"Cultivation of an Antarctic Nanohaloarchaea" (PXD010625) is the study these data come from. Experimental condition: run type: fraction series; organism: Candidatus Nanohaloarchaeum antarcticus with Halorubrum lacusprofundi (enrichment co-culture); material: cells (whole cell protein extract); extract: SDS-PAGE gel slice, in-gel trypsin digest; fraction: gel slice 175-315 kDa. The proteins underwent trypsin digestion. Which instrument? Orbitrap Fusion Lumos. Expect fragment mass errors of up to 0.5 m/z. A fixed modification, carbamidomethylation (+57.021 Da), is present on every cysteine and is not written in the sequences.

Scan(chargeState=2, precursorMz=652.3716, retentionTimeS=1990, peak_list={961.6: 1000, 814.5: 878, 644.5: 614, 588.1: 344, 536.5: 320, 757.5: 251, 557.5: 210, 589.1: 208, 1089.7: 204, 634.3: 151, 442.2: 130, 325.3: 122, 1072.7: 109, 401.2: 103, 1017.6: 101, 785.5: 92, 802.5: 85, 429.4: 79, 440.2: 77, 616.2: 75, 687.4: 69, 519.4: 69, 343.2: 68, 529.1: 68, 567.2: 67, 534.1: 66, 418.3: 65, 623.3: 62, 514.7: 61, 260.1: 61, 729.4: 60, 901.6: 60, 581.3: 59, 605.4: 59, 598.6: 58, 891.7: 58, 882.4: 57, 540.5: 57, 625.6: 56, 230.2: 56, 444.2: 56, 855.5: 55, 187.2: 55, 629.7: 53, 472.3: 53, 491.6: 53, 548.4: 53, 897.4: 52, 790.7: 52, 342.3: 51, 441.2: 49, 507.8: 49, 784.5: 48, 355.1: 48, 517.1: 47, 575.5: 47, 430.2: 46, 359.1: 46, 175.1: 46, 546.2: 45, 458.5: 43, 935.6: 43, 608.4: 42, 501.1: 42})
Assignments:
y1 175.1
a2 187.2
b3-H2O 325.3
y3-NH3 342.3
b4-H2O 472.3
a5 519.4
y10-H2O²⁺ 536.5
y5 557.5
y6 644.5
b7-H2O 729.4
y7 757.5
y8 814.5
y9 961.6
y10-NH3 1072.7
y10 1089.7
Top hit: LTQFGISPTAIR (prob. 50%); or ITQFGISPTAIR (prob. 50%)
The sequence fits with Ile and with Leu.